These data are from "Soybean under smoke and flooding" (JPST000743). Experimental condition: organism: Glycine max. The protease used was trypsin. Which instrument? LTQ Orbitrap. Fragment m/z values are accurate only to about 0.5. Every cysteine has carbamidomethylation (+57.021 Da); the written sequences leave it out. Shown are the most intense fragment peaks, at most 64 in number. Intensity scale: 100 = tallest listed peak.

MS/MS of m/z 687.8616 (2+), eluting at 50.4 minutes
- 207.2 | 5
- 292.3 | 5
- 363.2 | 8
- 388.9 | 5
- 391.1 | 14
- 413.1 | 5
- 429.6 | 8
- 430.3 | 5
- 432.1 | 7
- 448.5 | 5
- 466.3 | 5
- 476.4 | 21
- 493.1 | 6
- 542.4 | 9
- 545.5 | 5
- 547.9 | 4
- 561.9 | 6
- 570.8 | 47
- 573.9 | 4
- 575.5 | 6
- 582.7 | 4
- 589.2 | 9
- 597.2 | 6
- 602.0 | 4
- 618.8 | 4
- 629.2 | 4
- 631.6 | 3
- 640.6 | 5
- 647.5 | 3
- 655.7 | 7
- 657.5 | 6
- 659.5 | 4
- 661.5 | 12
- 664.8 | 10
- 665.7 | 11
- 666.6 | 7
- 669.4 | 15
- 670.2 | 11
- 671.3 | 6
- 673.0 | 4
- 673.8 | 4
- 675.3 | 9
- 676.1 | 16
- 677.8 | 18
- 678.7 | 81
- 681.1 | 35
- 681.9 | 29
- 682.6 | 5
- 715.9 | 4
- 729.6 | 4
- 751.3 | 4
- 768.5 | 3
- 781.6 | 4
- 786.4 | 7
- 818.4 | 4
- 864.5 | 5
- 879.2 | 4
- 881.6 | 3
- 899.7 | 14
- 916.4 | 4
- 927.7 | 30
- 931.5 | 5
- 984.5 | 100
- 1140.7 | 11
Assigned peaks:
476.4 y3+ +WDR
589.2 y4+ +I
927.7 y7+ +PQL
984.5 y8+ +G
542.4 y9++ +V
1140.7 y10+ +G
570.8 y10++
292.3 b3+ +SFG
391.1 b4+ +V
448.5 b5+ +G
545.5 b6+ +P
786.4 b8+ +QL
899.7 b9+ +I
430.3 b5-H2O+
768.5 b8-H2O+
881.6 b9-H2O+
207.2 a2+
363.2 a4+
678.7 precursor-H2O++
Ranked matches:
1. SFGVGPQLIWDR [0.99]
Modifications: none; Molecular formula: C64H95N17O17; Calculated monoisotopic mass: 1373.7092 Da; Mass error: -0.4 ppm; Intensity explained: 53%; Cleavages seen: 7 of 11; Order not fixed by the main ion series: S1-F2, Q7-L8, W10-R12